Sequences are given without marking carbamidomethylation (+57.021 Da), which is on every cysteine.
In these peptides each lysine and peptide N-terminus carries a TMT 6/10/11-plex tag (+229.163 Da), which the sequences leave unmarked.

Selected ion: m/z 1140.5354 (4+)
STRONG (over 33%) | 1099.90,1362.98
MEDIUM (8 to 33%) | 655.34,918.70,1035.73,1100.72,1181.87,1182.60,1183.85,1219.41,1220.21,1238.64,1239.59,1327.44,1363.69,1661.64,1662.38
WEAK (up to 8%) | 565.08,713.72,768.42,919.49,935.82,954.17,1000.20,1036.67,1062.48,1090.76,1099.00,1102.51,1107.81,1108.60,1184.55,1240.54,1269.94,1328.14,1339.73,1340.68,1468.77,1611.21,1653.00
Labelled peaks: 655.34: y5 | 768.42: y6 | 1238.64: y10 | 1339.73: y11 | 918.70: y16^2 | 954.17: y17^2 | 1181.87: y22^2 | 565.08: b6^2 | 713.72: b9^2 | 935.82: b13^2 | 1000.20: b14^2 | 1035.73: b15^2 | 1099.90: b16^2 | 1183.85: b18^2 | 1219.41: b19^2 | 1269.94: b20^2 | 1327.44: b21^2 | 1362.98: b22^2 | 1611.21: b27^2 | 1661.64: b28^2 | 1239.59: y10+i | 1340.68: y11+i
Possible peptides: {"KEPDAEPAEGEEEEAQPAATDAPNGDLTPEMILSMM(+15.99)DR": "toss-up", "KEPDAEPAEGEEEEAQPAATDAPNGDLTPEMILSM(+15.99)MDR": "toss-up"}
Protein: Transcriptional repressor CTCF (CTCF, P49711)
Location: 690-727
Protein's organism: Homo sapiens

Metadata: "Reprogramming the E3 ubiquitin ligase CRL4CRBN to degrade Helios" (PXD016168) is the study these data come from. Source species: Homo sapiens. Conditions of this sample: run type: fraction series; strain: Jurkat; material: cells; health: T-cell acute lymphoblastic leukemia cell line; time: 4 hours; tmt channels: vehicle (DMSO) x3, ALV1 1 µM, ALV2 1 µM; fraction: 24. Enzyme: trypsin. The measurements used Orbitrap Fusion Lumos as the mass spectrometer and CID for fragmentation. Fragment tolerance: 0.5 m/z.